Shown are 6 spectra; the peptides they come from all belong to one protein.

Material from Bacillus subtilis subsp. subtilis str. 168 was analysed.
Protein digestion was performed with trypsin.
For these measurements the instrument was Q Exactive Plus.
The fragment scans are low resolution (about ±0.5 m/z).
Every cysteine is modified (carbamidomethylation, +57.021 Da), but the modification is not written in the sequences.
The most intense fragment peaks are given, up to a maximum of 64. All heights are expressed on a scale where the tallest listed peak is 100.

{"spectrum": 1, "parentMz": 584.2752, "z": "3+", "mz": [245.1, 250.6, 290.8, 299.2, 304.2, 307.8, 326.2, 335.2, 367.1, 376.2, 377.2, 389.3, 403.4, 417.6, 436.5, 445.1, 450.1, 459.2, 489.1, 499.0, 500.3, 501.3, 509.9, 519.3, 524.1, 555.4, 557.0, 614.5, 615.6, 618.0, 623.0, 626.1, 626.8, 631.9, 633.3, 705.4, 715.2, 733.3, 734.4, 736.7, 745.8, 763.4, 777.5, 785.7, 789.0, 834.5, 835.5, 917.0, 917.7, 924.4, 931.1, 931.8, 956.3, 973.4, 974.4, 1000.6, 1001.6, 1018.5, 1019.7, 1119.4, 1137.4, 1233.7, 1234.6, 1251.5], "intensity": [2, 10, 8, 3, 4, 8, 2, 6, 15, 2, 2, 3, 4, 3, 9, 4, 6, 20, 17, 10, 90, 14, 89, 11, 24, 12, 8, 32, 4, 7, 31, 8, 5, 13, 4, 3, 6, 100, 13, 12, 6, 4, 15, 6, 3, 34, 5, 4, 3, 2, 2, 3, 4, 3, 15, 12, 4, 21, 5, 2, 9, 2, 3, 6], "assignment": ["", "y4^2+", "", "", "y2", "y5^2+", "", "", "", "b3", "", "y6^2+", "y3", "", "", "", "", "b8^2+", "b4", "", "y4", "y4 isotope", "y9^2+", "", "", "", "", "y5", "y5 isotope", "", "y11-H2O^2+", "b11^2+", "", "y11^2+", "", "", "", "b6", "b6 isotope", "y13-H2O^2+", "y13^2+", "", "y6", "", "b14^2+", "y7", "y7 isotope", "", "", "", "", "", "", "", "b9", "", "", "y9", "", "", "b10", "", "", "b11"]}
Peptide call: YPDLPM(+15.99)PSGYNPVER
Estimated confidence: 0.99

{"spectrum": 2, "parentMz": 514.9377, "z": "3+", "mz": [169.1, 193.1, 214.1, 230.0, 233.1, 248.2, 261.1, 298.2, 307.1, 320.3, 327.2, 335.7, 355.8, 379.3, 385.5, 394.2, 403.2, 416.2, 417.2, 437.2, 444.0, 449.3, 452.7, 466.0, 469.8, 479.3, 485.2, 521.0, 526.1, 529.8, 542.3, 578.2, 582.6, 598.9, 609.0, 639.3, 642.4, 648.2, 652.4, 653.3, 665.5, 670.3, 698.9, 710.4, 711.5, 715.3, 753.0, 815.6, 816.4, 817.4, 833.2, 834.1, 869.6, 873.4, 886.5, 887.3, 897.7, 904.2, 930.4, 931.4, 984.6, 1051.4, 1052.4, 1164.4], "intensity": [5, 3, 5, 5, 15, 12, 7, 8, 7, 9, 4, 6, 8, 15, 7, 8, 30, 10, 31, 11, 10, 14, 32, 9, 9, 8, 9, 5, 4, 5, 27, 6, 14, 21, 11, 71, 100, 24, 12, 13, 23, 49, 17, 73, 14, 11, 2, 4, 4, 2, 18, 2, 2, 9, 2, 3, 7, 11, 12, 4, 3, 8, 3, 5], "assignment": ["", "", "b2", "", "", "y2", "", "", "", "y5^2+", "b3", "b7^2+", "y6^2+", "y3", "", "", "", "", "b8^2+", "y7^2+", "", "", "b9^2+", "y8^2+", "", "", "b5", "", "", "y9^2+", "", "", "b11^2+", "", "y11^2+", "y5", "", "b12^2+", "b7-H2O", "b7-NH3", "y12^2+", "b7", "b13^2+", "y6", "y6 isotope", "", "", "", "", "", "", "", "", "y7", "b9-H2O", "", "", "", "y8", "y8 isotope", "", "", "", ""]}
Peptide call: VNIGTQGYAFIMTK
Estimated confidence: 0.99

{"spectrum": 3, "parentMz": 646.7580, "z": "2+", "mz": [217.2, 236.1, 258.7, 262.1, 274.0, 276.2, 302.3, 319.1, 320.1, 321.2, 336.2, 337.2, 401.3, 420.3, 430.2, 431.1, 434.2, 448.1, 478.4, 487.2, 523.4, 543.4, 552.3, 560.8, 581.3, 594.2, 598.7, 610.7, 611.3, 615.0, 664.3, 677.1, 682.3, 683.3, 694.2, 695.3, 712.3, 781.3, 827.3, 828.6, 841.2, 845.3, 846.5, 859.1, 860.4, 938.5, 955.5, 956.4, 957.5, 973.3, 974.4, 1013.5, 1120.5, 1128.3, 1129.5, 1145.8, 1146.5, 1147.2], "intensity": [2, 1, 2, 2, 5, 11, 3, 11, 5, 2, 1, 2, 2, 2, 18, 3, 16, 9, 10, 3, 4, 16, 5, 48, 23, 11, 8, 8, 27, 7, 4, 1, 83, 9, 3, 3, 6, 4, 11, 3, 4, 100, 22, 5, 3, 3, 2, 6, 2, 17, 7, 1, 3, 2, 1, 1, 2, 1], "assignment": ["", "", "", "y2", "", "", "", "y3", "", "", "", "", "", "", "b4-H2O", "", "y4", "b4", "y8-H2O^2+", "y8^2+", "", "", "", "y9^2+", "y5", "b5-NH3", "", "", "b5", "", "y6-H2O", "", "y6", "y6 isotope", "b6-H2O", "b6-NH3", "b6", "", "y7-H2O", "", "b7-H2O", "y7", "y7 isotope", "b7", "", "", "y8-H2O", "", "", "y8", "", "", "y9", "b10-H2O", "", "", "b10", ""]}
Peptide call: GDFQYTM(+15.99)DGDK
Estimated confidence: 0.99

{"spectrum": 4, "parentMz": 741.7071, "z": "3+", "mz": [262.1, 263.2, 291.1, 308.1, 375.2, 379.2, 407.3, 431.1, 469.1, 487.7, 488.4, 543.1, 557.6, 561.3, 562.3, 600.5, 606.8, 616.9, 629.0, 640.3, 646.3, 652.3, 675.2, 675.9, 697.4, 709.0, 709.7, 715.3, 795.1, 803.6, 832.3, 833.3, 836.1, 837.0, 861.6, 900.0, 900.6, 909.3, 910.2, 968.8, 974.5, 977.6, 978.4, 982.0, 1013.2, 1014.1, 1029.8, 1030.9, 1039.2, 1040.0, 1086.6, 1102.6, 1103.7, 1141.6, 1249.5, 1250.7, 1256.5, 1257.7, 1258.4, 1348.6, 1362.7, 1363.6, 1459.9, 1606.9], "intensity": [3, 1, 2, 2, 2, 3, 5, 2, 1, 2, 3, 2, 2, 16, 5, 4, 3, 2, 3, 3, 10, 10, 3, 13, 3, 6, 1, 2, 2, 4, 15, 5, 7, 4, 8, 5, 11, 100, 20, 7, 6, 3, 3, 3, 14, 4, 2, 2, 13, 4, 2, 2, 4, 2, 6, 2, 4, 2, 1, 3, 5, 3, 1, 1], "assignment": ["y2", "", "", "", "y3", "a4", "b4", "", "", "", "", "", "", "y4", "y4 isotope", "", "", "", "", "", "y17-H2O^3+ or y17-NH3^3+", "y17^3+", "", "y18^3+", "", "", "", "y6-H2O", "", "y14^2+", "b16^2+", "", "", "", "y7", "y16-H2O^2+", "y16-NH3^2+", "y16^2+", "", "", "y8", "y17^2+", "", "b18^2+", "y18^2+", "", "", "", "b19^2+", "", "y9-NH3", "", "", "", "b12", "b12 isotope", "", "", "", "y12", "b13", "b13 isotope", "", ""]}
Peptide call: VVAHPNEQSGTELKGDWLDK
Estimated confidence: 0.99

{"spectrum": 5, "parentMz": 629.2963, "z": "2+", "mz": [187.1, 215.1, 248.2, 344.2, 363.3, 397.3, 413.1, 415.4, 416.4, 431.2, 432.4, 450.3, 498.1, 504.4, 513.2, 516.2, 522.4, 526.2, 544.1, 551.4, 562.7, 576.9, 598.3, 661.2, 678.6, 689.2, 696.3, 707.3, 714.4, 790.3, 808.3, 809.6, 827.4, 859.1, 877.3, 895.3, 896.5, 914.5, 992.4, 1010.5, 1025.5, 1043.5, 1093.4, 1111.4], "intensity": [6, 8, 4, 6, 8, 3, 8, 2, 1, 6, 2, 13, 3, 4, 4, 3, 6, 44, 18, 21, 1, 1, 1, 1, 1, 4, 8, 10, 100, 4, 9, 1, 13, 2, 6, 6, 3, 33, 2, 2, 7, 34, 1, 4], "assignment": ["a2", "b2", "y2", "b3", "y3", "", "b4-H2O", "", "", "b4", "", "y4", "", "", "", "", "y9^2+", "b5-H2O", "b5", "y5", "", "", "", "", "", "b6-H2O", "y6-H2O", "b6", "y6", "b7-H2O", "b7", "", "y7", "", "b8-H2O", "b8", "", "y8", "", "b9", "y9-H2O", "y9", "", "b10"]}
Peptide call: DVESIYTSDTK
Estimated confidence: 0.99

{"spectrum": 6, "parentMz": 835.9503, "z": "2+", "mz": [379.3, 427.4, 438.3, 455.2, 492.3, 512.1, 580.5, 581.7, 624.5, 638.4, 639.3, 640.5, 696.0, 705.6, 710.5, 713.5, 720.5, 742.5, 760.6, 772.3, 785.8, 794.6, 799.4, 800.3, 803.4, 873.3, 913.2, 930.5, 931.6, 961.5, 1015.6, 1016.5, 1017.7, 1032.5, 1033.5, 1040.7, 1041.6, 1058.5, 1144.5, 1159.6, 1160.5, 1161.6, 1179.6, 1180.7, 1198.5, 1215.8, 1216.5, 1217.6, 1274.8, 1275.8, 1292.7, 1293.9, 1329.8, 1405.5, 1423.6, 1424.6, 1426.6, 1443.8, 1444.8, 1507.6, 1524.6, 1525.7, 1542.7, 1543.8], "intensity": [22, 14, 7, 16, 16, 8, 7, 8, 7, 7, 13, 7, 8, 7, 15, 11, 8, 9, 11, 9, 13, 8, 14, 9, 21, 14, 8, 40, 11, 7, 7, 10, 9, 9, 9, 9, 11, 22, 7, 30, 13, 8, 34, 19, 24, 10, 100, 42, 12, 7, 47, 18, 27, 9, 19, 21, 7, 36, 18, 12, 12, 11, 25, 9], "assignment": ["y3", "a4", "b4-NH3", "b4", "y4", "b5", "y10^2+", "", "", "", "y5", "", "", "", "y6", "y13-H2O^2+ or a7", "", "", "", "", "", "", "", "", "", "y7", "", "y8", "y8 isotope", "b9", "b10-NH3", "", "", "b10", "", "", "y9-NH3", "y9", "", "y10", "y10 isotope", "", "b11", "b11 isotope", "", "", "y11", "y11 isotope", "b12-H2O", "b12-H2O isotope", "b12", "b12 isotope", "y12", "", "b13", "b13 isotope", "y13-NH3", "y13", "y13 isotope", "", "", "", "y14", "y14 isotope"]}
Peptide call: KVNIGTQGYAFIMTK
Estimated confidence: 0.99

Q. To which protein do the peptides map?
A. Methyl-accepting chemotaxis protein McpA (mcpA, P39214).

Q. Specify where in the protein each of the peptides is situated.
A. DVESIYTSDTK (107-117), YPDLPMPSGYNPVER (123-137), KVNIGTQGYAFIMTK (194-208), VNIGTQGYAFIMTK (195-208), VVAHPNEQSGTELKGDWLDK (212-231), GDFQYTMDGDK (238-248).

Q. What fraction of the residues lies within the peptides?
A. 11% of the sequence (72 out of 661 residues).